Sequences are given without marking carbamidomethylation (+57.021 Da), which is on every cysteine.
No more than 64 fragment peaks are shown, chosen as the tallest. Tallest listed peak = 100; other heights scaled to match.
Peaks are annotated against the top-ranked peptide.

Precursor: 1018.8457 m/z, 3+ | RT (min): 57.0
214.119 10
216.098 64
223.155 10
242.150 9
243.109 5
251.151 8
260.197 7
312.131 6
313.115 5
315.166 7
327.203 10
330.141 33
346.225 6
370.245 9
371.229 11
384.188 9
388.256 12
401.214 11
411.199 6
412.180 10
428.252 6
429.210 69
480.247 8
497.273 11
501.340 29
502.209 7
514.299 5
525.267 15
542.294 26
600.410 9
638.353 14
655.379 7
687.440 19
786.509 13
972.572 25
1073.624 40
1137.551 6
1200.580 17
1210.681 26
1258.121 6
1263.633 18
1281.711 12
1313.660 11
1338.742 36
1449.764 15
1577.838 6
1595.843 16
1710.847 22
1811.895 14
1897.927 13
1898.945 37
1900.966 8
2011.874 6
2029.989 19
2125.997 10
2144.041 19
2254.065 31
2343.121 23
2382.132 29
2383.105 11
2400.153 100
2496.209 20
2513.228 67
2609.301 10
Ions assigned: 214.119: int(NV) | 216.098: b_2 | 242.150: int(LQ) | 243.109: int(QN) | 260.197: y_2 | 312.131: b_3-H2O | 313.115: b_3-NH3 | 315.166: int(TNV) | 327.203: int(NVL) | 330.141: b_3 | 370.245: y_3-H2O | 371.229: y_3-NH3 | 388.256: y_3 | 401.214: a_4 | 411.199: b_4-H2O | 412.180: b_4-NH3 | 428.252: int(TNVL) | 429.210: b_4 | 501.340: y_4 | 514.299: a_5 | 525.267: b_5-NH3 | 542.294: b_5 | 600.410: y_5 | 638.353: b_6-NH3 | 655.379: b_6 | 687.440: y_6 | 786.509: y_7 | 972.572: y_9 | 1073.624: y_10 | 1200.580: y_23++ | 1210.681: y_11 | 1281.711: y_12 | 1313.660: y_25++ | 1338.742: y_13 | 1449.764: y_14-NH3 | 1577.838: y_15-H2O | 1595.843: y_15 | 1898.945: y_18 | 2029.989: y_19 | 2144.041: y_20 | 2254.065: y_21-H2O | 2343.121: y_22 | 2382.132: y_23-H2O | 2383.105: y_23-NH3 | 2400.153: y_23 | 2496.209: y_24-NH3 | 2513.228: y_24 | 2609.301: y_25-NH3
First choice: NTNVLLGAQNMSTDEQGAHTGEVSVLQLK [99%]
Modified residues: none | Theoretical neutral mass: 3053.5088 Da | Intensity explained: 86% | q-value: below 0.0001 | From protein: Triosephosphate isomerase (tpiA, A0A0B7GU76) | Residues: 55-83

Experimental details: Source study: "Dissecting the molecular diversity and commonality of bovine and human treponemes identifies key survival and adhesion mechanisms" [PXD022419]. Experimental condition: organism: Treponema phagedenis; material: cell pellet. Cleavage enzyme: trypsin. Measurements were performed with Q Exactive as the instrument.